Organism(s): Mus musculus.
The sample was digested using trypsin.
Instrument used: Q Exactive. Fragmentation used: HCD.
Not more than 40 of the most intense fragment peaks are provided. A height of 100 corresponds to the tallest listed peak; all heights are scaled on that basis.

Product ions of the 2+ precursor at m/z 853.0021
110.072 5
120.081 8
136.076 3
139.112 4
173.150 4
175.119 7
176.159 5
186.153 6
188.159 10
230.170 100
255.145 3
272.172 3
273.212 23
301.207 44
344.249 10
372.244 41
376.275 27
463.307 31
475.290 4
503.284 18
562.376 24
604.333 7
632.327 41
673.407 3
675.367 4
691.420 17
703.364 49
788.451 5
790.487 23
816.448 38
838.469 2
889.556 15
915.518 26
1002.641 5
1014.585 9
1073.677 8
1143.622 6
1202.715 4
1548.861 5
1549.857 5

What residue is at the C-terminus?
Lysine (K)

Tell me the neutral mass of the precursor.
1703.990 Da, found by subtracting 1.00728 from the m/z and multiplying the difference by 2.

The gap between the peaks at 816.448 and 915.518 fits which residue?
Between the peaks lies a gap of 99.070, matching valine (V), for which the residue mass is 99.068.

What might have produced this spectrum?
(+229.16)-AAMEALVVEVSK(+229.16), probability 0.99

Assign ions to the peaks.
[(376.275, "y1"), (463.307, "y2"), (562.376, "y3"), (691.420, "y4"), (790.487, "y5"), (889.556, "y6"), (1002.641, "y7"), (1073.677, "y8"), (1202.715, "y9"), (301.207, "b1"), (372.244, "b2"), (503.284, "b3"), (632.327, "b4"), (703.364, "b5"), (816.448, "b6"), (915.518, "b7"), (1014.585, "b8"), (1143.622, "b9"), (673.407, "y4-H2O"), (273.212, "a1"), (344.249, "a2"), (475.290, "a3"), (604.333, "a4"), (675.367, "a5"), (788.451, "a6"), (230.170, "intact tag")]

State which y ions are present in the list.
y1, y2, y3, y4, y5, y6, y7, y8 and y9.

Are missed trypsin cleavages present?
None present.